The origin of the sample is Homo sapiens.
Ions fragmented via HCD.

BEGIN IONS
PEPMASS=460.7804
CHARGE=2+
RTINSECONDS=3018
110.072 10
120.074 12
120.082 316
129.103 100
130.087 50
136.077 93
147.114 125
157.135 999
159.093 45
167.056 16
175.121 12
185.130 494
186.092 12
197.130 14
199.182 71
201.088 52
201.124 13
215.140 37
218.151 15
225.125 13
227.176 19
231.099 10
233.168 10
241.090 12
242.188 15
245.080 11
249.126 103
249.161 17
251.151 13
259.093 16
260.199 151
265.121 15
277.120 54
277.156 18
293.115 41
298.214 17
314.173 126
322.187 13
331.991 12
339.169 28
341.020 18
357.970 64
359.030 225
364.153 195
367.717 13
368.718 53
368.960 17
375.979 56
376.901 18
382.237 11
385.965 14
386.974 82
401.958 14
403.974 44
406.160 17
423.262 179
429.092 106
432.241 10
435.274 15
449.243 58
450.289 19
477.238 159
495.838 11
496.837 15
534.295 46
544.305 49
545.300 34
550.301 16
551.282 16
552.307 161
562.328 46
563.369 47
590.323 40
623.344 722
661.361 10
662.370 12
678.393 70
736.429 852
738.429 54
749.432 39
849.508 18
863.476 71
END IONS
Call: ALIAEYLK (almost certain)
Molecular formula: C44H73N9O12 | Monoisotopic mass: 919.5379 Da | Explained intensity: 69% | Protein match: Dedicator of cytokinesis protein 10 (DOCK10, Q96BY6) | Protein positions: 1728-1735 | Organism: Homo sapiens | Neutral mass: 919.546 Da
Peaks accounted for: y1-18 (129.103), y1-17 (130.087), imm(Y) (136.077), y1 (147.114), a2 (157.135), b2 (185.130), internal LI-28 (199.182), internal AE (201.088), internal LI (227.176), y2-18 (242.188), internal YL-28 (249.161), y2 (260.199), internal EY-28 (265.121), internal YL (277.156), internal EY (293.115), b3 (298.214), internal IAE (314.173), internal AEY (364.153), y6(2+) (368.718), y3 (423.262), internal IAEY (477.238), y4-18 (534.295), y4 (552.307), y5 (623.344), b6 (661.361), y6 (736.429), y7 (849.508)